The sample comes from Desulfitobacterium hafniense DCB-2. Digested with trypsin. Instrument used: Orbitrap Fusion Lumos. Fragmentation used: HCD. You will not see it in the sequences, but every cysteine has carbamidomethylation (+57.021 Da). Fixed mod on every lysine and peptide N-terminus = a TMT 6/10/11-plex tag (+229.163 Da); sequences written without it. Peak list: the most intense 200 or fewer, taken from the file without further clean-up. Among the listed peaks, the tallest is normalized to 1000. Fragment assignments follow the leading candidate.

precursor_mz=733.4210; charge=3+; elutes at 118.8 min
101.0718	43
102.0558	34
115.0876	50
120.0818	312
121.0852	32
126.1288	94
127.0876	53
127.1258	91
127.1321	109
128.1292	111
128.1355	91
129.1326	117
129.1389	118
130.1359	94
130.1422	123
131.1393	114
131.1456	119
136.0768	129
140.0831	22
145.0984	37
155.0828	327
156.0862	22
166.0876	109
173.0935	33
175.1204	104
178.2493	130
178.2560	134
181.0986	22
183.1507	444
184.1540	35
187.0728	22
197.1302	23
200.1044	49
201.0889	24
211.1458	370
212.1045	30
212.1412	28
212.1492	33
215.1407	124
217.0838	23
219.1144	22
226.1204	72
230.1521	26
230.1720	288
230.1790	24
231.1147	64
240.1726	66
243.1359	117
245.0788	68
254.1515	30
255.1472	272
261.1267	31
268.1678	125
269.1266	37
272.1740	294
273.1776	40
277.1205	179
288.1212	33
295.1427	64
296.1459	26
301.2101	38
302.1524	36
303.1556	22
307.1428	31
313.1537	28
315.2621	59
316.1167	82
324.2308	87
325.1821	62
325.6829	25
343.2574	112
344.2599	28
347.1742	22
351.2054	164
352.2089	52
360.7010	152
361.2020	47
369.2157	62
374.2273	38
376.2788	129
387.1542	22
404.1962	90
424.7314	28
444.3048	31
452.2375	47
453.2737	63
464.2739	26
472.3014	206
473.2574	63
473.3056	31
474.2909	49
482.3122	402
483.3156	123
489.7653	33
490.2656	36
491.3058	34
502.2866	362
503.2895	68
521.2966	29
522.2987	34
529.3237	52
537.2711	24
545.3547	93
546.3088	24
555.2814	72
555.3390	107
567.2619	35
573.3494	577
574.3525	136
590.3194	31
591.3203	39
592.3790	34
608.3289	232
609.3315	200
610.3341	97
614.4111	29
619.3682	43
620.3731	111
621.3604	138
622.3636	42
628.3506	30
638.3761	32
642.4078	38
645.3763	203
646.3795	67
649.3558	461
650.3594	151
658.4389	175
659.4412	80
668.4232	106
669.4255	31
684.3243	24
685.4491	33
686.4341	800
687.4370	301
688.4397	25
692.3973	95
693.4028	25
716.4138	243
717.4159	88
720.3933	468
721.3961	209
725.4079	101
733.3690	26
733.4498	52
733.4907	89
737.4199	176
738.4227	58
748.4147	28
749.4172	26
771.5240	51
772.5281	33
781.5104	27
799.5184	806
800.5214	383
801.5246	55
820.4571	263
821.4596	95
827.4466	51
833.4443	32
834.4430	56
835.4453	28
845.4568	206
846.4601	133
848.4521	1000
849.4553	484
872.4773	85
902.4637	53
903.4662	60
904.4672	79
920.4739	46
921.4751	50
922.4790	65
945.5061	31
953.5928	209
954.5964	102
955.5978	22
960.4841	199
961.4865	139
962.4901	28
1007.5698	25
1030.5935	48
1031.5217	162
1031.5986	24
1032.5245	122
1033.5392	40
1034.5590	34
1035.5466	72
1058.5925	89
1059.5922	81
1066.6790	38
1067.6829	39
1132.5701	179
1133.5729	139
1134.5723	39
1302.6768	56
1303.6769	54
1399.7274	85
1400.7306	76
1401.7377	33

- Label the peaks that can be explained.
  - 102.0558: Imm-E
- 126.1288: tag reporter
- 127.1258: tag reporter
- 127.1321: tag reporter
- 128.1292: tag reporter
- 128.1355: tag reporter
- 129.1326: tag reporter
- 129.1389: tag reporter
- 130.1359: tag reporter
- 130.1422: tag reporter
- 131.1393: tag reporter
- 131.1456: tag reporter
- 136.0768: Imm-Y
- 175.1204: y_1
- 230.1720: whole tag
- 255.1472: y_2-NH3
- 268.1678: internal-LPG
- 272.1740: y_2
- 273.1776: y_2 M+1
- 288.1212: internal-TAD
- 315.2621: a_1
- 316.1167: internal-ADE
- 324.2308: internal-ILP
- 343.2574: b_1
- 344.2599: b_1 M+1
- 369.2157: internal-PGLT
- 387.1542: internal-ADEA
- 444.3048: a_2
- 472.3014: b_2
- 473.3056: b_2 M+1
- 482.3122: y_4
- 483.3156: y_4 M+1
- 545.3547: a_3
- 555.2814: internal-PGLTAD
- 555.3390: b_3-H2O
- 573.3494: b_3
- 574.3525: b_3 M+1
- 628.3506: y_5-NH3
- 645.3763: y_5
- 646.3795: y_5 M+1
- 658.4389: a_4
- 659.4412: a_4 M+1
- 668.4232: b_4-H2O
- 669.4255: b_4-H2O M+1
- 686.4341: b_4
- 687.4370: b_4 M+1
- 688.4397: b_4 M+2
- 716.4138: y_6
- 717.4159: y_6 M+1
- 771.5240: a_5
- 772.5281: a_5 M+1
- 781.5104: b_5-H2O
- 799.5184: b_5
- 800.5214: b_5 M+1
- 801.5246: b_5 M+2
- 827.4466: y_7-H2O
- 845.4568: y_7
- 846.4601: y_7 M+1
- 953.5928: b_7
- 954.5964: b_7 M+1
- 955.5978: b_7 M+2
- 960.4841: y_8
- 961.4865: y_8 M+1
- 962.4901: y_8 M+2
- 1031.5217: y_9
- 1032.5245: y_9 M+1
- 1066.6790: b_8
- 1067.6829: b_8 M+1
- 1132.5701: y_10
- 1133.5729: y_10 M+1
- 1134.5723: y_10 M+2
- 1302.6768: y_12
- 1303.6769: y_12 M+1
- 1399.7274: y_13
- 1400.7306: y_13 M+1
- 1401.7377: y_13 M+2

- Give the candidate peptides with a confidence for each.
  {"LETILPGLTADEAYPIPR": "99%"}

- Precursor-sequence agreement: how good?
  Taking 733.4139 as the calculated m/z, the error equals +9.7 ppm.